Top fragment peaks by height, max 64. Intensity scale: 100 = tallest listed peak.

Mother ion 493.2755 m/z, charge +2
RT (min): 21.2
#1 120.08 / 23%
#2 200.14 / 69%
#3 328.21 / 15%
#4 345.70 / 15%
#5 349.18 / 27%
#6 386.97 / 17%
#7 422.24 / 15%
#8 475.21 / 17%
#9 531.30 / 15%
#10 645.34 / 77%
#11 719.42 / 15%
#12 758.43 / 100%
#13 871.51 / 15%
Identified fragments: y6 (645.34); y7 +L (758.43); y8 +L (871.51); a2 (200.14)
Rank 1: NLLDAVQGR
Confidence: 90%
Modified residues: none | Elemental formula: C41H72N14O14 | Calculated monoisotopic mass: 984.5352 Da | Error: +1.2 ppm | Share of listed intensity explained: 62% | Cleavages seen: 3 of 8

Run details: Experimental condition: organism: Mycobacterium bovis BCG; medium: Sauton medium; extract: SDS-PAGE gel band, in-gel trypsin digest. Digestion of the proteins employed trypsin. For these measurements the instrument was TripleTOF 5600.